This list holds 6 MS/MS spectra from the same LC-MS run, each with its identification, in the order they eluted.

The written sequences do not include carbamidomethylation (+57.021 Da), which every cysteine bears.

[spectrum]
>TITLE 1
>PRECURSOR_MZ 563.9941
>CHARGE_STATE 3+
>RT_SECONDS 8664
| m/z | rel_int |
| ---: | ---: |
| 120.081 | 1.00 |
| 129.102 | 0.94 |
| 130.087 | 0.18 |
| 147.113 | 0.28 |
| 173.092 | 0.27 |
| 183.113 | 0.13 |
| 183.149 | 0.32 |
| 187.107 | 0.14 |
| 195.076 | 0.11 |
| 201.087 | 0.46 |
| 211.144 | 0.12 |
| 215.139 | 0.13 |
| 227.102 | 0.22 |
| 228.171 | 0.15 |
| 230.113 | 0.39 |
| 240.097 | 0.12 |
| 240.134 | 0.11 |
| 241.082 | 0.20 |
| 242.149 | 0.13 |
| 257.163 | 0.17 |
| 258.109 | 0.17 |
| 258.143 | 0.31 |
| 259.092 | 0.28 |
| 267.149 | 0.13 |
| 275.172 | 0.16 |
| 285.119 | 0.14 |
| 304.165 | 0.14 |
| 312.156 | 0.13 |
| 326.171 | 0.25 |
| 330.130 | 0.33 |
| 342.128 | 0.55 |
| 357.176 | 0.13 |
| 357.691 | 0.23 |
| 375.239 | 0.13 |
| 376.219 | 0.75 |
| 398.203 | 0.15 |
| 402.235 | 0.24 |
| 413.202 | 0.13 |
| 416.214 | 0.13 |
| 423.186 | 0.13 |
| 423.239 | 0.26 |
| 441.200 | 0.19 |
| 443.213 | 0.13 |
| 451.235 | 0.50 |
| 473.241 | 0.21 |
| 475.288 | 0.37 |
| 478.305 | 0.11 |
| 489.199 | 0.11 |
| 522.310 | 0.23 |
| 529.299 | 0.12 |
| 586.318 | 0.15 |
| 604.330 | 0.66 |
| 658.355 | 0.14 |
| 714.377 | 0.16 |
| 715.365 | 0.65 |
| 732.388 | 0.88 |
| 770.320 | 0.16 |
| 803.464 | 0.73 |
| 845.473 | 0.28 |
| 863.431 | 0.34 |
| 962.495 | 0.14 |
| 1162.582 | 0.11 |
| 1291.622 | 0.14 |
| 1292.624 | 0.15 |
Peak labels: [(147.113, "y1 +K"), (478.305, "y4 +FIA"), (803.464, "y7 +PID"), (402.235, "y7^2"), (416.214, "b4"), (529.299, "b5 +I"), (129.102, "y1-H2O"), (130.087, "y1-NH3"), (285.119, "b3-H2O"), (398.203, "b4-H2O"), (658.355, "b6-H2O"), (120.081, "Imm-F")]
Interpretation: NSTIIFPLPIDFIAK picked at isotope +1 [90%]

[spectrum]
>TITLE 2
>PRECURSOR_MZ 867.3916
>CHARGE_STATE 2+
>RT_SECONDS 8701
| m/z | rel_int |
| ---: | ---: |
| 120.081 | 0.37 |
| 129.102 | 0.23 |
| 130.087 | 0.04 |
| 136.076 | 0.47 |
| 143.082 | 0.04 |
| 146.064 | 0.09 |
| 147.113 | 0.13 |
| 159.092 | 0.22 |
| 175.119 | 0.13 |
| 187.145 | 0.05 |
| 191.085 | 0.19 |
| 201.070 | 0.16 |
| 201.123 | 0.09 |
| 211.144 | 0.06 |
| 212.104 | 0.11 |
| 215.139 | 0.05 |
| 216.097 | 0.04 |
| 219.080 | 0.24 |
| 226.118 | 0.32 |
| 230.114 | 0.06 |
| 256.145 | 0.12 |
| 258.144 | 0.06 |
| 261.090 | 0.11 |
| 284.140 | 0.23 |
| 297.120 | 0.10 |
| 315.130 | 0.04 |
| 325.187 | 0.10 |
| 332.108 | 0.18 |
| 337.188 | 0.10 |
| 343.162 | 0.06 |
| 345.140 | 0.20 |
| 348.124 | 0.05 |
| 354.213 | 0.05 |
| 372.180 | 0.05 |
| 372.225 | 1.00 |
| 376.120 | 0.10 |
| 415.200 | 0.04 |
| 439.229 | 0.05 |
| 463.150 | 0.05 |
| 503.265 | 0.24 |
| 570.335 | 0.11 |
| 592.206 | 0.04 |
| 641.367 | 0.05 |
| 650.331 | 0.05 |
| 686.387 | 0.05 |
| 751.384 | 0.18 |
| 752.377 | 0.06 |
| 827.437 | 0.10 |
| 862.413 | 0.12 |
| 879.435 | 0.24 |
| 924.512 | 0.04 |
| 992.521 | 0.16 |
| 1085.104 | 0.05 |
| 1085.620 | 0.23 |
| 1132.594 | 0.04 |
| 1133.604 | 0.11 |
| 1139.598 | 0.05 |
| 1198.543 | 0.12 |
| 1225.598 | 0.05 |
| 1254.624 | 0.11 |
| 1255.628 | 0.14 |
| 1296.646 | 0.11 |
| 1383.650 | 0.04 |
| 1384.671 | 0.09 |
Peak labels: [(147.113, "y1 +K"), (372.225, "y3 +PQ"), (503.265, "y4 +M"), (650.331, "y5 +F"), (751.384, "y6 +T"), (879.435, "y7 +Q"), (992.521, "y8 +I"), (1139.598, "y9 +F"), (1254.624, "y10 +D"), (1383.650, "y11 +E"), (219.080, "b2 +MS"), (129.102, "y1-H2O"), (130.087, "y1-NH3"), (258.144, "y2-NH3"), (354.213, "y3-H2O"), (862.413, "y7-NH3"), (201.070, "b2-H2O"), (332.108, "b3-H2O"), (191.085, "a2"), (212.104, "int QT-H2O"), (226.118, "int PQ"), (230.114, "int QT"), (261.090, "int ME"), (348.124, "int SME"), (376.120, "int MED"), (463.150, "int SMED"), (120.081, "Imm-F"), (1255.628, "y10 13C")]
Interpretation: MSMEDFIQTFMPQK picked at isotope +1 [99%]

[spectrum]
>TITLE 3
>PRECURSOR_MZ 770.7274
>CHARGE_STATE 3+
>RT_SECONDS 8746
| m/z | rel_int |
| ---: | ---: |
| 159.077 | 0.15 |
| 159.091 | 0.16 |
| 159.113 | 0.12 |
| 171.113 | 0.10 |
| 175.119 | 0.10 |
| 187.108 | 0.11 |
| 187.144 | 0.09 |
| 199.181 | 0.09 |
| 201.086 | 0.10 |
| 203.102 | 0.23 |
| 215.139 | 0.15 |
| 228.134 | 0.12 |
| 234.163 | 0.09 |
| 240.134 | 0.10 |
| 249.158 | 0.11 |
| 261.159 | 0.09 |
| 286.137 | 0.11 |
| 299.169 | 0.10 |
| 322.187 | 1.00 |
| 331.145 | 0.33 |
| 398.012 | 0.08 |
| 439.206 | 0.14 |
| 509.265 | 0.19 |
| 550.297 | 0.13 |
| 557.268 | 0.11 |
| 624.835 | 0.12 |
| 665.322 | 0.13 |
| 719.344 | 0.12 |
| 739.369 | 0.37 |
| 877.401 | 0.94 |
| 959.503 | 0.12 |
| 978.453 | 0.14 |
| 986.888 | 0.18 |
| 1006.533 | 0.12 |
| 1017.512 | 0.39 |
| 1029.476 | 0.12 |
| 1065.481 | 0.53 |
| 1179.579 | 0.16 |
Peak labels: [(175.119, "y1 +R"), (322.187, "y2 +F"), (550.297, "y4 +LD"), (665.322, "y5 +D"), (877.401, "y7 +PD"), (439.206, "y7^2"), (978.453, "y8 +T"), (1065.481, "y9 +S"), (171.113, "b2 +VA"), (331.145, "b3 +C"), (719.344, "b6 +IQF"), (1017.512, "b9 +INA"), (228.134, "int IN"), (261.159, "int FI"), (286.137, "int STP"), (299.169, "int INA")]
Interpretation: VACIQFINALISTPDDLDFR picked at isotope +2 [99%]

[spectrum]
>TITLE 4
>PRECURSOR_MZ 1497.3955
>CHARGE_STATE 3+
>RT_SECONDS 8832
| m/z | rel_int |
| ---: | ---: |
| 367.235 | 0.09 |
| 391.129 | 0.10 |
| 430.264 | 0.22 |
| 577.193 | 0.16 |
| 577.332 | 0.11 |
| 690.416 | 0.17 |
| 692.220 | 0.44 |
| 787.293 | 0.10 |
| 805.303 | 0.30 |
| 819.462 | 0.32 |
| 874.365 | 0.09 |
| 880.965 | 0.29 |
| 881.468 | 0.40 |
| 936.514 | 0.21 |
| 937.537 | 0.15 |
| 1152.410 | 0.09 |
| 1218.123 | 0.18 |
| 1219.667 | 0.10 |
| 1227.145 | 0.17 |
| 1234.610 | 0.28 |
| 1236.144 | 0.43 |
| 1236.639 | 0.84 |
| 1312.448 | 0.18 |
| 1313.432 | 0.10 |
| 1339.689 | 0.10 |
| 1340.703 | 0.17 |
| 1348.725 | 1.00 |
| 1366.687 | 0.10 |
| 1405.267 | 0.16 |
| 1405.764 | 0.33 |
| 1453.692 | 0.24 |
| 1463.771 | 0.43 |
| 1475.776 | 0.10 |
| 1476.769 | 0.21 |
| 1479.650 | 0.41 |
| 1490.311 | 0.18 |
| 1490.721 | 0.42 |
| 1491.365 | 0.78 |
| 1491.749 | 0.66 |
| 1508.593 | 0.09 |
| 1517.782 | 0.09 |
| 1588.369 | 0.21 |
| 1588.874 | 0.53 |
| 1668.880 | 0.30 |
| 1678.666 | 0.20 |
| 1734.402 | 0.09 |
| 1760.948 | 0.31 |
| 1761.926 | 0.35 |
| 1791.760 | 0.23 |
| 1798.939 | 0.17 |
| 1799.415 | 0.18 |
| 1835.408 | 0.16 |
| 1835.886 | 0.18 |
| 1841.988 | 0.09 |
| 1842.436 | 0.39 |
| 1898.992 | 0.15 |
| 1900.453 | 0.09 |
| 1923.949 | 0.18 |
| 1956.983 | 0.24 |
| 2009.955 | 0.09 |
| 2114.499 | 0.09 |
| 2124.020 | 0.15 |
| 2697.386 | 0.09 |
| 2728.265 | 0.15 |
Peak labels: [(430.264, "y4"), (577.332, "y5 +F"), (690.416, "y6 +L"), (819.462, "y7 +E"), (1234.610, "y10 +NWD"), (1475.776, "y12 +KI"), (1760.948, "y15 +GLD"), (880.965, "y15^2"), (1236.639, "y22^2"), (2697.386, "y24 +PK"), (1405.764, "y25^2 +I"), (1588.874, "y29^2"), (1668.880, "y30^2 +C"), (1798.939, "y32^2 +ME"), (1842.436, "y33^2 +S"), (1898.992, "y34^2 +I"), (1366.687, "y37^3 +GED"), (391.129, "b3 +CTE"), (577.193, "b5 +GE"), (692.220, "b6 +D"), (805.303, "b7 +I"), (1152.410, "b10 +SME"), (1312.448, "b11 +C"), (1508.593, "b13 +PV"), (1678.666, "b15 +GL"), (1791.760, "b16 +I"), (2728.265, "b25"), (1340.703, "y24-NH3^2"), (787.293, "b7-H2O"), (2114.499, "b38-NH3^2"), (1490.721, "precursor-H2O^3"), (367.235, "int PVGL"), (881.468, "y15^2 13C"), (1476.769, "y12 13C")]
Interpretation: CTEGEDISMECPVGLIPKPGTLN[Deamidated]LDGLDKINWDELFSVPK picked at isotope +2 [85%]; or anything else [15%]

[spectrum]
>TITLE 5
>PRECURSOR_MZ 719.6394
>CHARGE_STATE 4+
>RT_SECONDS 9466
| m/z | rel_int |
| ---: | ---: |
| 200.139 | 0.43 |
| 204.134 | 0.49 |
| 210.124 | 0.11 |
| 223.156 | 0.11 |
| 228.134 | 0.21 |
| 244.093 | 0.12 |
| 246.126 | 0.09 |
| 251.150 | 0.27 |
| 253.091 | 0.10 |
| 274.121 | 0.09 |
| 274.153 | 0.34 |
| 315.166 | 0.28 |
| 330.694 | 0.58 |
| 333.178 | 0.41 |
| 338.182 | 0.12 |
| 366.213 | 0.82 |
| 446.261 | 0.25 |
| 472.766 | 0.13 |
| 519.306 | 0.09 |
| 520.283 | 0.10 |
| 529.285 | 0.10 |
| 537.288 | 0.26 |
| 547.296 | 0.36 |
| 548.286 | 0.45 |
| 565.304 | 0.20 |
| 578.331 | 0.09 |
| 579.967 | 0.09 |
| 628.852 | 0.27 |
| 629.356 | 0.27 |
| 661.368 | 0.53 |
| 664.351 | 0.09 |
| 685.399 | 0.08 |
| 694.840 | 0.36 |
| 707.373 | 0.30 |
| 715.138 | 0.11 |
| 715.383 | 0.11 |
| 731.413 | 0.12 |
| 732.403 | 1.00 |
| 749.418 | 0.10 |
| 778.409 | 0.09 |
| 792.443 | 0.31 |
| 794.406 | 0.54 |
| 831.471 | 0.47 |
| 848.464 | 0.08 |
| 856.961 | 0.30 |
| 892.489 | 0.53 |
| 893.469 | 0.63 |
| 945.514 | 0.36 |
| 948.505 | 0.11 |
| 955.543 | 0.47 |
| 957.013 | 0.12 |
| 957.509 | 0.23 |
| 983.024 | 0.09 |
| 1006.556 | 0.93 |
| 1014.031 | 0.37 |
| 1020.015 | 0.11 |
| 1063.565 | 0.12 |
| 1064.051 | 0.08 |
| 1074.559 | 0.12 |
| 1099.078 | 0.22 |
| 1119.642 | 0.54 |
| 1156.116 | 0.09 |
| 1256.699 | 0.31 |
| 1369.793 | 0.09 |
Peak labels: [(204.134, "y2 +GK"), (333.178, "y3 +E"), (446.261, "y4 +I"), (707.373, "y6 +NF"), (794.406, "y7 +S"), (893.469, "y8 +V"), (1006.556, "y9 +I"), (1119.642, "y10 +I"), (1256.699, "y11 +H"), (628.852, "y11^2"), (1369.793, "y12 +L"), (685.399, "y12^2"), (792.443, "y14^2 +DV"), (856.961, "y15^2 +E"), (892.489, "y16^2 +A"), (957.013, "y17^2 +E"), (1014.031, "y18^2 +N"), (1063.565, "y19^2 +V"), (1099.078, "y20^2 +A"), (228.134, "b2 +QV"), (565.304, "b5 +ISH"), (749.418, "b7 +LA"), (661.368, "b18^3"), (315.166, "y3-H2O"), (848.464, "y15-NH3^2"), (948.505, "y17-NH3^2"), (210.124, "b2-H2O"), (547.296, "b5-H2O"), (548.286, "b5-NH3"), (274.153, "b5-H2O^2"), (330.694, "b6-H2O^2"), (731.413, "b7-H2O"), (732.403, "b7-NH3"), (366.213, "b7-H2O^2"), (831.471, "b8-NH3"), (945.514, "b9-NH3"), (472.766, "b9-H2O^2"), (1074.559, "b10-NH3"), (537.288, "b10-H2O^2"), (694.840, "b13-H2O^2"), (983.024, "b18-NH3^2"), (200.139, "a2"), (715.138, "precursor-NH3^4"), (223.156, "int HL-CO"), (244.093, "int NE"), (251.150, "int HL"), (338.182, "int ISH"), (629.356, "y11^2 13C"), (715.383, "precursor-NH3^4 13C"), (957.509, "y17^2 13C")]
Interpretation: QVISHLAVNEAEDVLHIIVSNFIEGK picked at isotope +1 [99%]

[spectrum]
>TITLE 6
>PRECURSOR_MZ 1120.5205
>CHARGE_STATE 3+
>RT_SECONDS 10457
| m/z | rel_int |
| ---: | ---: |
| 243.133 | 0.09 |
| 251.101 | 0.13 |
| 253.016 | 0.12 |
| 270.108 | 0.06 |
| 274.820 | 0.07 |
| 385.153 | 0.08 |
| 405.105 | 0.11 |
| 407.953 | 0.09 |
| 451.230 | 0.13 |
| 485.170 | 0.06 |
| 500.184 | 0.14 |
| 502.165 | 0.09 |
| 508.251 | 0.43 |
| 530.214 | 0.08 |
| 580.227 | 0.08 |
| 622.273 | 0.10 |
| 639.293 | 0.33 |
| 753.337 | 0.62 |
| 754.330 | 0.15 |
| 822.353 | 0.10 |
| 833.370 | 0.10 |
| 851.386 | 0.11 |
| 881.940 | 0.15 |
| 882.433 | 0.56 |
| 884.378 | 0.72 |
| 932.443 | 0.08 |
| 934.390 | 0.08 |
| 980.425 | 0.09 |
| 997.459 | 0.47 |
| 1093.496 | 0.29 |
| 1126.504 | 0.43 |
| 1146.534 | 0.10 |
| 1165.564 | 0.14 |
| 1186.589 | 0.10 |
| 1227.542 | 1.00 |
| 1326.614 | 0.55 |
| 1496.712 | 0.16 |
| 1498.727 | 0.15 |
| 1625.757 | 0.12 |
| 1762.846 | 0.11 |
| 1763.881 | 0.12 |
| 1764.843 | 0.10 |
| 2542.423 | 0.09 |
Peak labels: [(451.230, "y3 +FER"), (508.251, "y4 +G"), (639.293, "y5 +M"), (753.337, "y6 +N"), (251.101, "b2 +SY"), (622.273, "b5 +IEE"), (822.353, "b7 +AE"), (980.425, "b9 +SA"), (1093.496, "b10 +L"), (1146.534, "b11-H2O")]
Interpretation: SYIEEAESALATGTEYEGLVTEIM[Oxidation]NMGFER picked at isotope +3 [90%]

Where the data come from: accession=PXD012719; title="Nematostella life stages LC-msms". Biological source: Nematostella vectensis. Proteolysis: trypsin. Mass spectrometer: Q Exactive. Fragmentation method: HCD.